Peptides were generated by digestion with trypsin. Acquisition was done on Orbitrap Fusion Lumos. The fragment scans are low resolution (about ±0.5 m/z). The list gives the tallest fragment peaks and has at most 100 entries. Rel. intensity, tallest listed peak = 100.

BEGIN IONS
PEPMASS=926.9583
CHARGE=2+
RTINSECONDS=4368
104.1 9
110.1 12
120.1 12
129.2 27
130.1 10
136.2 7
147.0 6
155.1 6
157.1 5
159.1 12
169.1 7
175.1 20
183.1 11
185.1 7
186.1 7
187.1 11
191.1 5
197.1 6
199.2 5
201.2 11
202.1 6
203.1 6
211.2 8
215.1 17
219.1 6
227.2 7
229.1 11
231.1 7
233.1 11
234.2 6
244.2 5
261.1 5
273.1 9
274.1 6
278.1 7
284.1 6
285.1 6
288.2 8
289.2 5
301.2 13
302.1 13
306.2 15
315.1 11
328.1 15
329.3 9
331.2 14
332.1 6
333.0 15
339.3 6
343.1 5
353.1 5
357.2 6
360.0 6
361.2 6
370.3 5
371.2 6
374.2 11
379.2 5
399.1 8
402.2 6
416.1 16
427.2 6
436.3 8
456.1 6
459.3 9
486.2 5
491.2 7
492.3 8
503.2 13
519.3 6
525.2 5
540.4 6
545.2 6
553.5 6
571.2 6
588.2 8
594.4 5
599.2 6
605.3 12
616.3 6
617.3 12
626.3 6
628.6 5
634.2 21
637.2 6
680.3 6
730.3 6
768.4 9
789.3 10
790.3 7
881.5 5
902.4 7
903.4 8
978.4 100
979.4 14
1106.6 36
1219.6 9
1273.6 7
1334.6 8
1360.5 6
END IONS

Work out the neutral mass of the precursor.
The value is 1851.902 Da, the product of (m/z − 1.00728) and 2.

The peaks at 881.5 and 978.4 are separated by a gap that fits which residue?
The gap amounts to 96.9; the matching residue is proline (P) at residue mass 97.1.

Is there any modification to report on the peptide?
No, none to report.

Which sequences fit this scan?
MSNWDIKPIYLGEMR 99%

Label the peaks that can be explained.
978.4: y8, 1106.6: y9, 634.2: b5, 175.1: y1, 306.2: y2, 333.0: b3, 979.4: y8 isotope, 605.3: y5, 617.3: b5-NH3, 159.1: W immonium, 315.1: b3-H2O, 768.4: y6, 1219.6: y10, 492.3: y4, 588.2: y5-NH3, 491.2: a4, 219.1: b2, 730.3: b6-NH3, 519.3: b4, 616.3: b5-H2O, 191.1: a2, 157.1: y1-H2O, 881.5: y7